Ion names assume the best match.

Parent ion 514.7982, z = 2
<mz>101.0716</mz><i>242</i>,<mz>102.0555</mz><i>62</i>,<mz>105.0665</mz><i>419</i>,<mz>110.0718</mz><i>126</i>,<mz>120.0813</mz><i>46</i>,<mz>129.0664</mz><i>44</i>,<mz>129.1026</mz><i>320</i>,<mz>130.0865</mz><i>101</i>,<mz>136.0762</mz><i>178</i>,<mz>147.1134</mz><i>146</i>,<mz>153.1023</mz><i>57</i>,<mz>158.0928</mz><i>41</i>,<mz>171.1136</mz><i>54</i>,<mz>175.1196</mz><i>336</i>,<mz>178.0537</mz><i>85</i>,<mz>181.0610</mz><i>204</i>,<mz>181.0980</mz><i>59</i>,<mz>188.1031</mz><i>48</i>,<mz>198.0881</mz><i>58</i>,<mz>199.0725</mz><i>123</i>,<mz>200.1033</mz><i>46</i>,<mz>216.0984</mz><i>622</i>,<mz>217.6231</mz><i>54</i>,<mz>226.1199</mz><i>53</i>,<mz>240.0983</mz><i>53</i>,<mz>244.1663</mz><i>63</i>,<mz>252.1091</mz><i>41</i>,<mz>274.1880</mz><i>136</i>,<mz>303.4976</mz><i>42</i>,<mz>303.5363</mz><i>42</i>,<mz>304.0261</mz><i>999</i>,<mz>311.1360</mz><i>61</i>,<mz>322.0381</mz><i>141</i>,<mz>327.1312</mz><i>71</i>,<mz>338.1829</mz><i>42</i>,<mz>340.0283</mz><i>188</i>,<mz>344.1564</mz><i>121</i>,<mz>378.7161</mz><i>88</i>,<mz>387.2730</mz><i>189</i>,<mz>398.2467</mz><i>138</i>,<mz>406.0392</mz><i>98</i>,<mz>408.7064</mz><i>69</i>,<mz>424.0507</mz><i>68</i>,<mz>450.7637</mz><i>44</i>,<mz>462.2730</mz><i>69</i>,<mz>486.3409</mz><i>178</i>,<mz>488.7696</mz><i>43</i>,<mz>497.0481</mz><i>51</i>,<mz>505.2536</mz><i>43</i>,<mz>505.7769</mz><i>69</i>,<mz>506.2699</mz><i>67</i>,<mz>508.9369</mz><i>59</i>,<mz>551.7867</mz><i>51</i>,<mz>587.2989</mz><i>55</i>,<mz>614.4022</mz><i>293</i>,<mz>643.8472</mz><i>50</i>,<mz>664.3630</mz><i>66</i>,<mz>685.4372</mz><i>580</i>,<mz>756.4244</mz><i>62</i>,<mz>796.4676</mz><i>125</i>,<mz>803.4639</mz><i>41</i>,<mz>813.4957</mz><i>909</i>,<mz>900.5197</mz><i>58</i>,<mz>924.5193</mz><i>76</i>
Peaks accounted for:
  175.1196 y1 +R
  274.1880 y2 +V
  387.2730 y3 +I
  486.3409 y4 +V
  614.4022 y5 +Q
  685.4372 y6 +A
  813.4957 y7 +Q
  216.0984 b2 +SQ
  344.1564 b3 +Q
  158.0928 y1-NH3
  796.4676 y7-NH3
  198.0881 b2-H2O
  199.0725 b2-NH3
  327.1312 b3-NH3
  188.1031 a2
  200.1033 internal QA
  101.0716 imm Q
Putative peptide: SQQAQVIVR, near certain
Explained intensity: 45% | Cleavages seen: 7 of 8 | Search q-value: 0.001 | Source protein: Phosphopantetheine adenylyltransferase (coaD, A0ABT6TJ42) | Residues: 90-98 | Precursor neutral mass: 1027.582 Da | Stretches of unproven order: S1-Q2

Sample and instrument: Species of origin: Cohnella sp. Proteins were cut into peptides with trypsin. Tandem mass spectra were obtained on Q Exactive HF by means of HCD fragmentation.